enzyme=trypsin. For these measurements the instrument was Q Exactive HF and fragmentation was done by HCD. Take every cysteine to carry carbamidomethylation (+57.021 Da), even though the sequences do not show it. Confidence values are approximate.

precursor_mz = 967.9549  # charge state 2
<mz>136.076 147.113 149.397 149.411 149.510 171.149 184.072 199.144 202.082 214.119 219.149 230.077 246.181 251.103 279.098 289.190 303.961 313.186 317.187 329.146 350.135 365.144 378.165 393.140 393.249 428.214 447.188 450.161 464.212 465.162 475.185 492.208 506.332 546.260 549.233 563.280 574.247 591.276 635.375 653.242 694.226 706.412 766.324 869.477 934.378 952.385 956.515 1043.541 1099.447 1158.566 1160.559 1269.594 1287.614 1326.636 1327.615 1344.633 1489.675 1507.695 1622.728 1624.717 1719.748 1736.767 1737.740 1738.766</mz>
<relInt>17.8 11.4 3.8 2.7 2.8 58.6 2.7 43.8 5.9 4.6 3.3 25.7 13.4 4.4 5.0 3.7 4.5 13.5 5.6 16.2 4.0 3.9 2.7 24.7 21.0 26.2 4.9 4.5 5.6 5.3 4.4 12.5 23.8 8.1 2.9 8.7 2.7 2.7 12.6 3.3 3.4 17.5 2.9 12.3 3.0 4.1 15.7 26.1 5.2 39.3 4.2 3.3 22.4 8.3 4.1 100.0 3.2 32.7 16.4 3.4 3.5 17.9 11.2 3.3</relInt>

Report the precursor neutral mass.
The neutral mass is 1933.895 Da, from (m/z − 1.00728) × 2.

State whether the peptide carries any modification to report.
Nope.

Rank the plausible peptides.
- VVNDYGEDSSYAELFVK [high, 99%]

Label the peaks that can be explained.
y_1	147.113
y_2	246.181
y_3	393.249
y_4	506.332
y_5	635.375
y_6	706.412
y_7	869.477
y_8	956.515
y_9	1043.541
y_10	1158.566
y_11	1287.614
y_12	1344.633
y_13	1507.695
y_14	1622.728
y_15	1736.767
b_2	199.144
b_3	313.186
b_4	428.214
b_5	591.276
y_11-H2O	1269.594
y_12-NH3	1327.615
y_13-H2O	1489.675
y_15-NH3	1719.748
b_5-NH3	574.247
a_2	171.149
a_5	563.280
ND-CO internal	202.082
VN internal	214.119
ND internal	230.077
SY internal	251.103
DY internal	279.098
VND internal	329.146
YGE internal	350.135
NDY internal	393.140
NDYG internal	450.161
DYGE internal	465.162
VNDY internal	492.208
Imm-Y	136.076

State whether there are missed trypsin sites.
No missed cleavages.

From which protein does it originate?
Titin (Ttn, A2ASS6), residues 33432 to 33448.